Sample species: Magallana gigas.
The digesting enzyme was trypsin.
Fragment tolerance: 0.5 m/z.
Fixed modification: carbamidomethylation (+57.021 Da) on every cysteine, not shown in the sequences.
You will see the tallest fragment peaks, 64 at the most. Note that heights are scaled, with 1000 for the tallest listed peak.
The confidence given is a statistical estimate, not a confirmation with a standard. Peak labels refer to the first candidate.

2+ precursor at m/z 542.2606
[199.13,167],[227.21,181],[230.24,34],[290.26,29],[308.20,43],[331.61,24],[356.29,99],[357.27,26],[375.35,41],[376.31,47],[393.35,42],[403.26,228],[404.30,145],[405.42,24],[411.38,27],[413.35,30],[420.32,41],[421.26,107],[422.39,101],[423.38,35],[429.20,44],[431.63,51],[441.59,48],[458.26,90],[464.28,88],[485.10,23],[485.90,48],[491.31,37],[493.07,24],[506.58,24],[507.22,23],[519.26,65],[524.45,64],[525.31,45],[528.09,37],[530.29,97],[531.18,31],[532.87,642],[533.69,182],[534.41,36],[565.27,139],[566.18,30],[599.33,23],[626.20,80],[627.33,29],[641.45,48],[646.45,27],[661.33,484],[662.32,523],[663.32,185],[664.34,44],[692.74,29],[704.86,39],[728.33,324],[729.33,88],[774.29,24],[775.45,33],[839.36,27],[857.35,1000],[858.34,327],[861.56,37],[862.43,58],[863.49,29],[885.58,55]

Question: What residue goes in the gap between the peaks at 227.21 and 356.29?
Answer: The two peaks differ by 129.08; this matches glutamate (E), residue mass 129.04.

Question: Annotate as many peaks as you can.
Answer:
y3+ +CER	464.28
y4+ +T	565.27
y5+ +Y	728.33
y6+ +E	857.35
b2+ +II	227.21
b3+ +E	356.29
b4+ +Y	519.26
y6-H2O+	839.36
a2+	199.13
a4+	491.31
precursor-H2O++	532.87
b3+ isotope	357.27
y4+ isotope	566.18
y5+ isotope	729.33
y6+ isotope	858.34

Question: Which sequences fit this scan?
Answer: IIEYTCER
Confidence in the match: 0.99

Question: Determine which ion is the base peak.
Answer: For m/z 857.35, the assignment is y6+: the last 6 residues (EYTCER), charge 1+.

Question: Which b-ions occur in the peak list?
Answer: b2, b3 and b4.